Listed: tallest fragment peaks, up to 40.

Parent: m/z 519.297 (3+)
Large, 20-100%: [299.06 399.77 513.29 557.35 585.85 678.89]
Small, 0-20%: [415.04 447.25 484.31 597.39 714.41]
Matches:
1) QAWGSLDALIGRLR (highly likely)
Modified residues: none | Intensity explained: 77% | Neutral mass: 1554.869 Da | Residues whose order the peaks leave open: S5-D7, A8-R14
Fragment matches:
* 678.89 = y12++
* 585.85 = y11++
* 513.29 = precursor-H2O+++
* 399.77 = y7++
* 557.35 = y10++
* 714.41 = y13++
* 597.39 = y5-NH3+

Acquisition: The analysed material came from Arabidopsis thaliana. The sample: material: rosette leaf, StrepTactin affinity eluate. Peptides were generated by digestion with trypsin. Measurements were performed with Q Exactive as the instrument.